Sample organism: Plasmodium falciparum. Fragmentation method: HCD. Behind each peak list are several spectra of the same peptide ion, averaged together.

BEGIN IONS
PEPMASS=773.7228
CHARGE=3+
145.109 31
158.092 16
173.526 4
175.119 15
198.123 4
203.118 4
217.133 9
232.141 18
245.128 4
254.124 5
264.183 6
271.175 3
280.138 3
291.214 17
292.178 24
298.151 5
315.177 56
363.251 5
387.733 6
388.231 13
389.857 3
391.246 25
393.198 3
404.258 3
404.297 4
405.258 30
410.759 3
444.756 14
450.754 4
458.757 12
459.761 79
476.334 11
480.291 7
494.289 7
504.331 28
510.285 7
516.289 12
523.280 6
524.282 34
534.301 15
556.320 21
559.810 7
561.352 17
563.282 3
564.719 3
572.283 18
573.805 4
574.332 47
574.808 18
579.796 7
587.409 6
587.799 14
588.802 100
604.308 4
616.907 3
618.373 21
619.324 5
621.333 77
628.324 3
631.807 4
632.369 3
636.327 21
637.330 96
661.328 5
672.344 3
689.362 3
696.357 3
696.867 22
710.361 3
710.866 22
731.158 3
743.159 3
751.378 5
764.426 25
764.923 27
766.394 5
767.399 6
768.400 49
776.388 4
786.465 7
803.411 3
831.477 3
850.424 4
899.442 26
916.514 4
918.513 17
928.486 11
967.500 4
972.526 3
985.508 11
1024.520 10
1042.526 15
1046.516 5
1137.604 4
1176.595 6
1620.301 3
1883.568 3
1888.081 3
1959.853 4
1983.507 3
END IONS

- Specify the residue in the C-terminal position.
  That is lysine (K).

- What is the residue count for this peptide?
  Residue count: 16.

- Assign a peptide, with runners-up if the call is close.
  1. (itraq4)-IGK(itraq4)ESDEEPFMFSENK(itraq4), secure

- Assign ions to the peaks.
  {"b8++": 588.802, "b9++": 637.330, "b6++": 459.761, "y4": 621.333, "y5": 768.400, "b7++": 524.282, "tag ion": 145.109, "y2": 405.258, "y6": 899.442, "b10++": 710.866, "y8++": 572.283, "y1": 291.214, "b6": 918.513, "y3": 534.301, "y2-NH3": 388.231, "y3-H2O": 516.289, "PF-CO internal": 217.133, "b8-H2O++": 579.796, "b5-NH3": 786.465, "b8": 1176.595, "b3": 587.409, "y5-NH3": 751.378, "y7": 1046.516, "b11++": 776.388, "y4-NH3": 604.308, "b6-H2O++": 450.754, "PF internal": 245.128, "y8-H2O++": 563.282, "b9-H2O++": 628.324}

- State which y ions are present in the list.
  y1, y2, y3, y4, y5, y6, y7 and y8.

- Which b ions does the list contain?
  b3, b6, b7, b8, b9, b10 and b11.

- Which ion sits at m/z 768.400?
  Identity of m/z 768.400: y5 - the last 5 residues (FSENK), charge 1+.